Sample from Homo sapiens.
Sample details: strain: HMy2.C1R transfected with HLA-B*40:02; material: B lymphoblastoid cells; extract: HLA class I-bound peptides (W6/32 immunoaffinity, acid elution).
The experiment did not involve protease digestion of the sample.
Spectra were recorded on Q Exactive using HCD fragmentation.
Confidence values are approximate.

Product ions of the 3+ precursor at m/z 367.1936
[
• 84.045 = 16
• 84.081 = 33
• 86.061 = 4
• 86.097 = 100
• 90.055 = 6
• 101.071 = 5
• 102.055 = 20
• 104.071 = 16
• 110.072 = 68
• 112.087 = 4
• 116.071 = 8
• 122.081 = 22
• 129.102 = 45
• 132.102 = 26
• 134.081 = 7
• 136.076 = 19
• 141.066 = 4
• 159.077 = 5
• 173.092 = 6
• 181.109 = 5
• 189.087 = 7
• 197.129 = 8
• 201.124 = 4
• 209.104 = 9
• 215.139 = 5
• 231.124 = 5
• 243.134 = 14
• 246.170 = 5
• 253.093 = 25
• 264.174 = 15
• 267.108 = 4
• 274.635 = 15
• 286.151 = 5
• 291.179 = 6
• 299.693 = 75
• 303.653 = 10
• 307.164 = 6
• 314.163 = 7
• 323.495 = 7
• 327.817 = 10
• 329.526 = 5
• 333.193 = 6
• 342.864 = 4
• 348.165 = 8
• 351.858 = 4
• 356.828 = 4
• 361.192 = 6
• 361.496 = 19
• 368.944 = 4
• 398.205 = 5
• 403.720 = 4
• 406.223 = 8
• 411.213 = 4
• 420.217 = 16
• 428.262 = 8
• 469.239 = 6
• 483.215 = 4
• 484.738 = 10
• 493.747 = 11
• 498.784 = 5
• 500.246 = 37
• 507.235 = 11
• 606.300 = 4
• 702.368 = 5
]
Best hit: HDLKHAHEL
Certainty: 99%
Mods: none; Formula: C48H74N16O14; Protein: Armadillo repeat-containing protein 8 (ARMC8, Q8IUR7); Location: 349-357; Organism: Homo sapiens; Precursor neutral mass: 1098.559 Da
Peak annotations: imm E-H2O = 84.05; imm K-NH3 = 84.08; imm L/I = 86.10; imm E = 102.06; imm H = 110.07; y1 = 132.10; y2-H2O = 243.13; b2 = 253.09; y5^2 = 303.65; b5-H2O^2 = 307.16; b3-H2O = 348.17; precursor-H2O^3 = 361.19; y3 = 398.21; b7-H2O^2 = 411.21; b7^2 = 420.22; y4 = 469.24; b8^2 = 484.74; y5 = 606.30; b6 = 702.37